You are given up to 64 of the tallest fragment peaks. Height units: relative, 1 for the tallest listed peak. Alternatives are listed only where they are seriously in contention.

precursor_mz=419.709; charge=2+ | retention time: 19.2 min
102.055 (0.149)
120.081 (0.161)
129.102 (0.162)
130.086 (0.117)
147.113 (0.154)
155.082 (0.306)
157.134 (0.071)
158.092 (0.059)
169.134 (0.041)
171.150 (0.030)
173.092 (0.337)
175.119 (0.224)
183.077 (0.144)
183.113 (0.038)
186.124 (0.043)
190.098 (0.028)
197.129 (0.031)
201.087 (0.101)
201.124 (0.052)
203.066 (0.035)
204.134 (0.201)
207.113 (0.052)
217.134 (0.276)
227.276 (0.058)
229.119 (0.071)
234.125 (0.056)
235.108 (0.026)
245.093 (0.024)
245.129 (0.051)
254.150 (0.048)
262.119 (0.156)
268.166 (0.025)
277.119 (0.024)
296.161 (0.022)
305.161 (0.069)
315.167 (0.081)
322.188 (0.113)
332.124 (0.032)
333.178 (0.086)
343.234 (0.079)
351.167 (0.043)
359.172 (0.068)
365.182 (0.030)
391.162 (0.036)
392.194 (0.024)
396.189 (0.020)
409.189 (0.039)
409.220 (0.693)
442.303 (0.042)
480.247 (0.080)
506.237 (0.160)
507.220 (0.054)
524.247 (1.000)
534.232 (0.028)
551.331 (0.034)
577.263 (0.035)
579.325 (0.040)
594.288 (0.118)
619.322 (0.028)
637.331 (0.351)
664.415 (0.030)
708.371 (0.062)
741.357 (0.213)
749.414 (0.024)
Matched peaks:
* 147.113 = y1
* 204.134 = y2
* 333.178 = y3
* 480.247 = y4
* 594.288 = y5
* 741.357 = y6
* 245.129 = b2
* 359.172 = b3
* 506.237 = b4
* 129.102 = y1-H2O
* 130.086 = y1-NH3
* 186.124 = y2-H2O
* 315.167 = y3-H2O
* 577.263 = y5-NH3
* 217.134 = a2
* 391.162 = NFE internal
* 409.189 = FNF internal
* 102.055 = imm E
* 120.081 = imm F
Ranking:
1) PFNFEGK, 98%
PTMs: none; Formula: C40H55N9O11; Intensity explained: 31%; Bonds covered: 6 of 6; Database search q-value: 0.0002; Precursor neutral mass: 837.403 Da

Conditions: Digestion of the proteins employed trypsin. Frag. method: HCD.